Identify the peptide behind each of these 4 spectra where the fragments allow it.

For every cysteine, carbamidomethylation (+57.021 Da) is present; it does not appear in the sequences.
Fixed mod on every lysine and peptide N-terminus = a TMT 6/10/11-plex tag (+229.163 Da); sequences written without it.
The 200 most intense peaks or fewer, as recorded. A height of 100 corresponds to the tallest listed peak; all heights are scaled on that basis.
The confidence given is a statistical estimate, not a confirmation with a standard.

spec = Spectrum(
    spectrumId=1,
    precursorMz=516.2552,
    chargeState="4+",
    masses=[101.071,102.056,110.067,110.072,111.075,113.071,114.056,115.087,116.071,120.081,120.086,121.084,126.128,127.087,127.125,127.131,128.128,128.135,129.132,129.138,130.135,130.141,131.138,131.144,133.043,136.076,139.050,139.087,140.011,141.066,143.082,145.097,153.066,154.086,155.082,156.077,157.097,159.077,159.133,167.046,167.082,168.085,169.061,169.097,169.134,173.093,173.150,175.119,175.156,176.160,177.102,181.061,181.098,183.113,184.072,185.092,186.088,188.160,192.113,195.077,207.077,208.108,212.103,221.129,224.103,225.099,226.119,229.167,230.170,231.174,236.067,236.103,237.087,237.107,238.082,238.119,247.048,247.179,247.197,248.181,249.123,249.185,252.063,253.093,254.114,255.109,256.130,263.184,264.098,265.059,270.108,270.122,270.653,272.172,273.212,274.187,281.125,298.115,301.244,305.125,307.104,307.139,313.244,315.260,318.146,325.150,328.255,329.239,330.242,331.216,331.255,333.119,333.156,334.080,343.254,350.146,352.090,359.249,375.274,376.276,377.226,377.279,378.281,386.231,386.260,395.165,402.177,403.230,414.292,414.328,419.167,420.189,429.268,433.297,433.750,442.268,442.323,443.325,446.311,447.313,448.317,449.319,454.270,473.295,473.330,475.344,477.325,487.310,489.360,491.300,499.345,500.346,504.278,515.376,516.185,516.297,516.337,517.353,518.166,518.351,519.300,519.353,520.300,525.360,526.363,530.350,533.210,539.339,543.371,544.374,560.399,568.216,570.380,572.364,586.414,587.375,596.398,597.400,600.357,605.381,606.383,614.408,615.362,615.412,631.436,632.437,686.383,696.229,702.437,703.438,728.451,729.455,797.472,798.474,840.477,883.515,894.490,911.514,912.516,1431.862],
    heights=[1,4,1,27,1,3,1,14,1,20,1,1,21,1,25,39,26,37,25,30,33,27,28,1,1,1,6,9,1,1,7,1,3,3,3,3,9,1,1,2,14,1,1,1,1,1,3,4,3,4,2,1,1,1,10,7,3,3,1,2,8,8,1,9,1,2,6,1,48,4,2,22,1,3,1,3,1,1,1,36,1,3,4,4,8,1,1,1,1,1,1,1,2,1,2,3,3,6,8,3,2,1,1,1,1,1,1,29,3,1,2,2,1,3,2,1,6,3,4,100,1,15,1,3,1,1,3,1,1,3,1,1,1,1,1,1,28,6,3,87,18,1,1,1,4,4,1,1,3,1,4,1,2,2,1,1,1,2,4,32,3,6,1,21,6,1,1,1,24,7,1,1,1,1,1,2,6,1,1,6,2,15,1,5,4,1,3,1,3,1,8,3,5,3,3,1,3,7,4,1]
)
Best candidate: VLTANS(+79.97)NPSS(+79.97)PSAAK
Posterior probability: 60%
Also possible: VLTANSNPS(+79.97)S(+79.97)PSAAK (35%); VLTANS(+79.97)NPS(+79.97)SPSAAK (5%)
The fragments leave the site open.
Protein's organism: Homo sapiens; Measured neutral mass: 2060.992 Da
Marked peaks, taking the likeliest candidate: 115.09 [int(AA-CO)], 126.13 [reporter], 127.13 [reporter], 127.13 [reporter], 128.13 [reporter], 128.14 [reporter], 129.13 [reporter], 129.14 [reporter], 130.14 [reporter], 130.14 [reporter], 131.14 [reporter], 131.14 [reporter], 141.07 [int(SA-H2O)], 143.08 [int(AA)], 145.10 [int(TA-CO)], 155.08 [int(TA-H2O)], 157.10 [int(PS-CO)], 159.08 [int(SA)], 167.08 [int(PS-H2O)], 168.09 [int(PS-H2O) 13C], 173.09 [int(TA)], 185.09 [int(PS)], 186.09 [int(AN)], 212.10 [int(NP)], 230.17 [intact tag], 231.17 [intact tag 13C], 238.12 [int(PSA-H2O)], 247.05 [int(S(+79.97)P-H2O)], 256.13 [int(PSA)], 265.06 [int(S(+79.97)P)], 301.24 [a1], 329.24 [b1], 330.24 [b1 13C], 334.08 [int(PSS(+79.97)-H2O)], 352.09 [int(PSS(+79.97))], 359.25 [y1-NH3], 376.28 [y1], 377.28 [y1 13C], 378.28 [y1 13C2], 386.23 [y6-H3PO4^2], 414.33 [a2], 442.32 [b2], 443.33 [b2 13C], 447.31 [y2], 448.32 [y2 13C], 449.32 [y2 13C2], 500.35 [y3-H2O], 518.35 [y3], 519.35 [y3 13C], 525.36 [b3-H2O], 526.36 [b3-H2O 13C], 543.37 [b3], 544.37 [b3 13C], 586.41 [a4], 587.38 [y4-H2O], 596.40 [b4-H2O], 597.40 [b4-H2O 13C], 605.38 [y4], 606.38 [y4 13C], 614.41 [b4], 615.41 [b4 13C], 702.44 [y5], 703.44 [y5 13C], 728.45 [b5], 729.46 [b5 13C], 797.47 [b6-H3PO4], 798.47 [b6-H3PO4 13C], 911.51 [b7-H3PO4], 912.52 [b7-H3PO4 13C]

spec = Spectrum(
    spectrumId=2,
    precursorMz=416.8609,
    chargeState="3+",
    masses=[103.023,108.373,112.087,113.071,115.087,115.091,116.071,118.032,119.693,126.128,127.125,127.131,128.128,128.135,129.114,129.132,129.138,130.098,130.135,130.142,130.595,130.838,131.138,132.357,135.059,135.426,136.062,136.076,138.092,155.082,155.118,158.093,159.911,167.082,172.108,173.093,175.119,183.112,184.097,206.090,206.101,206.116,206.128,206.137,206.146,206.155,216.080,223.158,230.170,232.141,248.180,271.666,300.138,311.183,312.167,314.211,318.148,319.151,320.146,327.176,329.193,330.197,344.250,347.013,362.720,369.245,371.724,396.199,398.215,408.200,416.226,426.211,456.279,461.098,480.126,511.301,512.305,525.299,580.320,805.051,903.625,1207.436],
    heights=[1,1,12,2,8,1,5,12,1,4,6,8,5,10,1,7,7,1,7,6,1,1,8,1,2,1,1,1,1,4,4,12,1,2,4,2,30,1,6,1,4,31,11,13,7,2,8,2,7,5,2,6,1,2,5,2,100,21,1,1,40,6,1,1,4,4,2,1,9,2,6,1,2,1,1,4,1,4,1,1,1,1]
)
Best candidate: SRS(+79.97)LS(+79.97)PGR
Posterior probability: 85%
Also possible: S(+79.97)RSLS(+79.97)PGR (15%)
The fragments leave the site open.
Measured neutral mass: 1247.561 Da; Residues the ladder does not order: S1-S5
Marked peaks, taking the likeliest candidate: 112.09 [imm(R-NH3)], 126.13 [reporter], 127.13 [reporter], 127.13 [reporter], 128.13 [reporter], 128.14 [reporter], 129.11 [imm(R)], 129.13 [reporter], 129.14 [reporter], 130.14 [reporter], 130.14 [reporter], 131.14 [reporter], 158.09 [y1-NH3], 175.12 [y1], 230.17 [intact tag], 232.14 [y2], 271.67 [b3-H3PO4^2], 311.18 [y3-H2O], 312.17 [y3-NH3], 329.19 [y3], 330.20 [y3 13C], 398.22 [y4-H3PO4], 456.28 [b2-NH3], 511.30 [y5-H3PO4], 512.31 [y5-H3PO4 13C]

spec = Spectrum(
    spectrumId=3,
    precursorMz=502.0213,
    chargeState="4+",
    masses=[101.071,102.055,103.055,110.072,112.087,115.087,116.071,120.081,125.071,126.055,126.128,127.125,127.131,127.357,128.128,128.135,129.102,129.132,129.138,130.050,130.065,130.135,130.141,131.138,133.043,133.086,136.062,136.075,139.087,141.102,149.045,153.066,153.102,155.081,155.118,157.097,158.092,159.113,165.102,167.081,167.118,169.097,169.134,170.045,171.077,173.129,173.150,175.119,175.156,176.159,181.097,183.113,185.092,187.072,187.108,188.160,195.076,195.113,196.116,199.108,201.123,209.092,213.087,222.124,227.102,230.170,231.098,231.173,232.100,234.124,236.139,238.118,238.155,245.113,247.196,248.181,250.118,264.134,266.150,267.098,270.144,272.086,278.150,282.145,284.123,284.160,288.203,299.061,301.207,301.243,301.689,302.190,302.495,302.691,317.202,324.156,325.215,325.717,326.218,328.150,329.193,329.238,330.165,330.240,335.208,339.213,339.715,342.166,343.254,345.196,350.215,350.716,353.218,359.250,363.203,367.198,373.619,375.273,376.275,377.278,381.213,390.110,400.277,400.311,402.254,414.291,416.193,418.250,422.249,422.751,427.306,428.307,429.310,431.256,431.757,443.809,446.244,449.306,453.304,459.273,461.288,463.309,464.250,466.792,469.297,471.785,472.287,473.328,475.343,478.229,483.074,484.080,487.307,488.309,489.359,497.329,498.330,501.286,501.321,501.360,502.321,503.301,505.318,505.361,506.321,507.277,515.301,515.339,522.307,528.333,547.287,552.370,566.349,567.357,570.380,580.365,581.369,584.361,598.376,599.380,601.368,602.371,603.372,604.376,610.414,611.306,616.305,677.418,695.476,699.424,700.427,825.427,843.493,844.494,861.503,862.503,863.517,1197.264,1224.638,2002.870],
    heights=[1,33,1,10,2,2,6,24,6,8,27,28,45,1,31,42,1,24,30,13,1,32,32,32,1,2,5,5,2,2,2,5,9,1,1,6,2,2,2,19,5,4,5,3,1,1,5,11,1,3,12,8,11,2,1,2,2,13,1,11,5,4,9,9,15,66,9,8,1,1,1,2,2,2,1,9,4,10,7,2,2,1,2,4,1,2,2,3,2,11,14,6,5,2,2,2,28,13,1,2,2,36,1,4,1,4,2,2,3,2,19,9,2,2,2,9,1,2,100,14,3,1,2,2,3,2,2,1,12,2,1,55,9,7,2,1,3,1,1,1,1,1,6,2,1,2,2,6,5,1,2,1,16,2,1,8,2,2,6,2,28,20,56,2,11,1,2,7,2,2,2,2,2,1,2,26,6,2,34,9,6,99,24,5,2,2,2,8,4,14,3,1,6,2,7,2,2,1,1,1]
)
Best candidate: VVST(+79.97)PPSVTEPPEK
Posterior probability: 80%
Also possible: VVSTPPS(+79.97)VTEPPEK (10%)
The fragments leave the site open.
Protein's organism: Homo sapiens; Measured neutral mass: 2004.056 Da
Marked peaks, taking the likeliest candidate: 102.06 [imm(E)], 126.13 [reporter], 127.13 [reporter], 127.13 [reporter], 128.13 [reporter], 128.14 [reporter], 129.13 [reporter], 129.14 [reporter], 130.14 [reporter], 130.14 [reporter], 131.14 [reporter], 157.10 [int(PS-CO)], 159.11 [int(VS-CO)], 167.08 [int(PS-H2O)], 167.12 [int(PP-CO)], 169.10 [int(VS-H2O)], 173.13 [int(VT-CO)], 183.11 [int(VT-H2O)], 185.09 [int(PS)], 187.11 [int(VS)], 195.11 [int(PP)], 196.12 [int(PP) 13C], 199.11 [int(EP-CO)], 201.12 [int(VT)], 209.09 [int(EP-H2O)], 213.09 [int(TE-H2O)], 227.10 [int(EP)], 230.17 [intact tag], 231.10 [int(TE)], 231.17 [intact tag 13C], 232.10 [int(TE) 13C], 264.13 [int(PPS-H2O)], 266.15 [int(PSV-H2O)], 282.15 [int(PPS)], 284.16 [int(PSV)], 301.24 [a1], 301.69 [y3^2], 302.19 [y3^2 13C], 302.69 [y3^2 13C2], 324.16 [int(EPP)], 328.15 [int(TEP)], 329.24 [b1], 330.17 [int(VTE)], 330.24 [b1 13C], 350.22 [y4^2], 350.72 [y4^2 13C], 359.25 [y1-NH3], 376.28 [y1], 377.28 [y1 13C], 381.21 [int(PPSV)], 400.31 [a2], 428.31 [b2], 429.31 [b2 13C], 487.31 [y2-H2O], 488.31 [y2-H2O 13C], 497.33 [b3-H2O], 498.33 [b3-H2O 13C], 505.32 [y2], 506.32 [y2 13C], 515.34 [b3], 584.36 [y3-H2O], 598.38 [b4-H3PO4], 599.38 [b4-H3PO4 13C], 602.37 [y3], 603.37 [y3 13C], 604.38 [y3 13C2], 611.31 [int(PPSVTE)], 699.42 [y4], 700.43 [y4 13C]

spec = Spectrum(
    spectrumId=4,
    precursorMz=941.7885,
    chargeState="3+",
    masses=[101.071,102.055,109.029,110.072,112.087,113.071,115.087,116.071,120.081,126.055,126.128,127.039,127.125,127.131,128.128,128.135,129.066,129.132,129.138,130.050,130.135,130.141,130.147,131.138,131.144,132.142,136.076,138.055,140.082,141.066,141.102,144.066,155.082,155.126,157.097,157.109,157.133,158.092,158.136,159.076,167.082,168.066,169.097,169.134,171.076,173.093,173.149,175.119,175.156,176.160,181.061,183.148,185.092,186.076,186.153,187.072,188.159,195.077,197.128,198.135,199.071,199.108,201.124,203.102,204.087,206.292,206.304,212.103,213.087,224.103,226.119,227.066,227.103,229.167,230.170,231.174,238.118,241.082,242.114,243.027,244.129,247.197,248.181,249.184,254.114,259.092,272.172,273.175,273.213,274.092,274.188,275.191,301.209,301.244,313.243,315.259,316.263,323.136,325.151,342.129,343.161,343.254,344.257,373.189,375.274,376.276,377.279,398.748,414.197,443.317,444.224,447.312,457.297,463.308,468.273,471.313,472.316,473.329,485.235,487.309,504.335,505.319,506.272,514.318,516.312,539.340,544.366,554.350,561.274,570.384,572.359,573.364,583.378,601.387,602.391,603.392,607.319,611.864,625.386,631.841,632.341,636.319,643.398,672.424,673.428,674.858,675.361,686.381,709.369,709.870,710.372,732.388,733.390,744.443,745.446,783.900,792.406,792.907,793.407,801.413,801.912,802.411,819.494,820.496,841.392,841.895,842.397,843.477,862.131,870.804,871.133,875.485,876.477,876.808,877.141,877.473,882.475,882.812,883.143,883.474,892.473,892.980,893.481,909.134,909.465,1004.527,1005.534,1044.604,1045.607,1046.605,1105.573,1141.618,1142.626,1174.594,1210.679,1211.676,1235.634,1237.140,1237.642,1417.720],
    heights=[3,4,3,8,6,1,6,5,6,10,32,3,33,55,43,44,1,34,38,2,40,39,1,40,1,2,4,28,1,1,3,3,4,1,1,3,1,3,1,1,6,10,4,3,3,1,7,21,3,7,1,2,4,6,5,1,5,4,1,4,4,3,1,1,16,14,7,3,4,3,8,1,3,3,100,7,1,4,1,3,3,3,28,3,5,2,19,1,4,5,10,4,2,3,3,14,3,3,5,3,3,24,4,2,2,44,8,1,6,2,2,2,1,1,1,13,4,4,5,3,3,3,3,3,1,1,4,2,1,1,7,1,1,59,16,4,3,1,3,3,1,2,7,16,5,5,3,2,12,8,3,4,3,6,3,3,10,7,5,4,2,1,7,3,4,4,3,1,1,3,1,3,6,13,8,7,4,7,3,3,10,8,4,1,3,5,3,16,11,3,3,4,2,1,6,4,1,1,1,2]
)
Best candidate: LQTATMETSRS(+79.97)PS(+79.97)PQFAPQK
Posterior probability: 95%
Also possible: none close
Protein's organism: Homo sapiens; Measured neutral mass: 2822.344 Da; Residues the ladder does not order: S9-R10, S11-S13, P14-Q15
Marked peaks: 101.07 [imm(Q)], 102.06 [imm(E)], 112.09 [imm(R-NH3)], 120.08 [imm(F)], 126.13 [reporter], 127.13 [reporter], 127.13 [reporter], 128.13 [reporter], 128.14 [reporter], 129.13 [reporter], 129.14 [reporter], 130.14 [reporter], 130.14 [reporter], 130.15 [reporter], 131.14 [reporter], 131.14 [reporter], 132.14 [reporter 13C], 230.17 [intact tag], 231.17 [intact tag 13C], 315.26 [a1], 316.26 [a1 13C], 343.25 [b1], 344.26 [b1 13C], 373.19 [int(PQF)], 376.28 [y1], 377.28 [y1 13C], 443.32 [a2], 444.22 [int(PQFA)], 471.31 [b2], 472.32 [b2 13C], 487.31 [y2-NH3], 504.34 [y2], 544.37 [a3], 554.35 [b3-H2O], 572.36 [b3], 573.36 [b3 13C], 583.38 [y3-H2O], 601.39 [y3], 602.39 [y3 13C], 603.39 [y3 13C2], 625.39 [b4-H2O], 643.40 [b4], 672.42 [y4], 673.43 [y4 13C], 674.86 [b10^2], 675.36 [b10^2 13C], 709.37 [b11-H3PO4^2], 709.87 [b11-H3PO4^2 13C], 710.37 [b11-H3PO4^2 13C2], 744.44 [b5], 745.45 [b5 13C], 819.49 [y5], 820.50 [y5 13C], 841.39 [b13-H3PO4^2], 841.90 [b13-H3PO4^2 13C], 842.40 [b13-H3PO4^2 13C2], 875.49 [b6], 909.13 [prec-H3PO4^3], 909.47 [prec-H3PO4^3 13C], 1004.53 [b7], 1005.53 [b7 13C], 1044.60 [y7], 1045.61 [y7 13C], 1046.61 [y7 13C2], 1105.57 [b8], 1174.59 [b9-H2O], 1210.68 [y9-H3PO4], 1211.68 [y9-H3PO4 13C], 1417.72 [b11-H3PO4]

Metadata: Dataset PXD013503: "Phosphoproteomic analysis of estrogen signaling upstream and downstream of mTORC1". The sample was obtained from Homo sapiens. Tandem mass spectra were obtained on Q Exactive.